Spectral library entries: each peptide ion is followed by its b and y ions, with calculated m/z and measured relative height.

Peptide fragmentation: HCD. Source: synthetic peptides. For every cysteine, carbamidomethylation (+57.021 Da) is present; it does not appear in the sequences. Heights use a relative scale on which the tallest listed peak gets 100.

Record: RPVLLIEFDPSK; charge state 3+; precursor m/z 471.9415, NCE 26
#1 147.113/3 y1
#2 234.145/3 y2
#3 290.202/5 b5 2+
#4 331.198/47 y3
#5 346.745/3 b6 2+
#6 353.230/8 b3
#7 411.266/1 b7 2+
#8 418.213/4 y7 2+
#9 446.225/8 y4
#10 466.314/49 b4
#11 579.398/100 b5
#12 593.293/33 y5
#13 692.482/22 b6
#14 722.336/60 y6
#15 821.524/6 b7
#16 835.420/21 y7
#17 948.504/3 y8

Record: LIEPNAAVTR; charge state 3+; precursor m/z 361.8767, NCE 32
#1 175.119/33 y1
#2 227.175/37 b2
#3 259.158/8 y5 2+
#4 276.167/24 y2
#5 356.218/18 b3
#6 364.706/3 y7 2+
#7 375.235/100 y3
#8 446.272/48 y4
#9 453.271/6 b4
#10 517.309/15 y5
#11 567.314/9 b5
#12 631.352/6 y6
#13 638.351/6 b6

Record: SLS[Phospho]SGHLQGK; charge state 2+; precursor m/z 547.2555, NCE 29
#1 147.113/45 y1
#2 201.123/63 b2
#3 204.134/77 y2
#4 291.672/19 y5 2+
#5 332.193/51 y3
#6 363.698/12 y7 2+
#7 368.122/15 b3
#8 445.277/40 y4
#9 447.197/44 y8 2+
#10 582.336/28 y5
#11 639.357/54 y6
#12 726.389/100 y7
#13 762.318/9 b7
#14 890.377/11 b8
#15 893.388/72 y8

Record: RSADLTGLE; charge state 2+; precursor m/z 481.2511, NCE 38
#1 148.060/55 y1
#2 261.145/7 y2
#3 315.178/3 b3
#4 430.204/69 b4
#5 543.289/14 b5
#6 644.336/10 b6
#7 701.358/100 b7
#8 814.442/8 b8

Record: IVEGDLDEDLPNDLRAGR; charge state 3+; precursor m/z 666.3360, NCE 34
#1 175.119/6 y1
#2 213.160/33 b2
#3 232.140/2 y2
#4 286.685/13 y5 2+
#5 303.178/6 y3
#6 342.202/3 b3
#7 449.746/28 y8 2+
#8 459.279/2 y4
#9 506.288/100 y9 2+
#10 514.251/2 b5
#11 563.802/16 y10 2+
#12 572.363/29 y5
#13 628.323/46 y11 2+
#14 685.837/26 y12 2+
#15 687.390/2 y6
#16 742.379/43 y13 2+
#17 799.892/9 y14 2+
#18 828.403/42 y15 2+
#19 892.924/71 y16 2+
#20 898.485/9 y8
#21 942.458/17 y17 2+
#22 1011.569/5 y9

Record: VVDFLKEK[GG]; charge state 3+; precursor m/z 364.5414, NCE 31
#1 199.144/37 b2
#2 261.156/37 y1
#3 314.171/19 b3
#4 390.198/24 y2
#5 518.293/100 y3
#6 631.377/58 y4
#7 778.446/23 y5
#8 893.473/21 y6

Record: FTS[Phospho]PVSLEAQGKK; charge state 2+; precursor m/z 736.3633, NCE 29
#1 147.113/11 y1
#2 249.123/23 b2
#3 275.208/4 y2
#4 332.229/17 y3
#5 416.122/38 b3
#6 460.288/7 y4
#7 528.806/48 y10 2+
#8 531.325/22 y5
#9 660.367/23 y6
#10 662.829/10 y12 2+
#11 773.452/23 y7
#12 860.484/100 y8
#13 959.552/11 y9
#14 1056.605/80 y10
#15 1223.603/5 y11

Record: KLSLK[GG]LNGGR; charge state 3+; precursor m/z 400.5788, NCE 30
#1 175.119/11 y1
#2 202.106/1 y4 2+
#3 232.140/6 y2
#4 242.186/9 b2
#5 258.648/1 y5 2+
#6 289.162/57 y3
#7 329.218/4 b3
#8 379.717/8 y6 2+
#9 403.205/100 y4
#10 436.259/2 y7 2+
#11 442.302/15 b4
#12 516.289/65 y5
#13 536.317/1 y9 2+
#14 684.440/10 b5
#15 758.427/6 y6
#16 797.524/3 b6
#17 871.511/1 y7
#18 958.543/2 y8

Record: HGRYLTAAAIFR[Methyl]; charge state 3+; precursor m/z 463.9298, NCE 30
#1 189.135/40 y1
#2 314.172/30 b5 2+
#3 336.203/33 y2
#4 364.696/36 b6 2+
#5 400.214/59 b7 2+
#6 435.733/35 b8 2+
#7 449.287/39 y3
#8 471.251/10 b9 2+
#9 520.324/69 y4
#10 591.361/63 y5
#11 598.351/7 y10 2+
#12 626.862/100 y11 2+
#13 662.398/48 y6
#14 763.446/19 y7
#15 799.421/11 b7
#16 870.458/7 b8
#17 941.495/17 b9
#18 1039.594/6 y9

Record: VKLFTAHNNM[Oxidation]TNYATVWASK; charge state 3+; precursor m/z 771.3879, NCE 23
#1 147.113/2 y1
#2 228.171/32 b2
#3 234.145/8 y2
#4 305.182/7 y3
#5 341.255/9 b3
#6 456.259/1 b8 2+
#7 488.323/2 b4
#8 491.261/11 y4
#9 513.280/2 b9 2+
#10 586.798/12 b10 2+
#11 590.330/4 y5
#12 637.322/10 b11 2+
#13 691.377/12 y6
#14 694.343/16 b12 2+
#15 758.348/5 y13 2+
#16 762.414/25 y7
#17 775.875/16 b13 2+
#18 797.467/2 b7
#19 811.393/10 b14 2+
#20 826.878/10 y14 2+
#21 861.917/5 b15 2+
#22 862.396/11 y15 2+
#23 911.451/5 b16 2+
#24 912.920/23 y16 2+
#25 925.478/13 y8
#26 986.455/38 y17 2+
#27 1039.521/9 y9
#28 1040.010/2 b18 2+
#29 1042.997/100 y18 2+
#30 1083.526/2 b19 2+
#31 1140.568/8 y10

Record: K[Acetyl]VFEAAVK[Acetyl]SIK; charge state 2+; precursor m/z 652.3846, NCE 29
#1 147.113/3 y1
#2 270.181/40 b2
#3 347.229/6 y3
#4 417.250/10 b3
#5 517.334/10 y4
#6 546.292/4 b4
#7 616.403/7 y5
#8 617.329/2 b5
#9 687.440/12 y6
#10 758.477/22 y7
#11 787.435/2 b7
#12 887.520/23 y8
#13 957.540/1 b8
#14 1034.588/100 y9
#15 1133.656/9 y10

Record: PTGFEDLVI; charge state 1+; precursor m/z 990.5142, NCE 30
#1 199.108/14 b2
#2 256.129/16 b3
#3 403.198/32 b4
#4 532.240/65 b5
#5 647.267/100 b6
#6 760.351/56 b7
#7 859.420/30 b8

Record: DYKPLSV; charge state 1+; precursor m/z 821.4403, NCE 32
#1 205.118/14 y2
#2 279.098/4 b2
#3 318.202/7 y3
#4 407.193/7 b3
#5 415.255/100 y4
#6 504.245/10 b4
#7 543.350/19 y5
#8 617.329/16 b5
#9 704.361/8 b6
#10 706.413/6 y6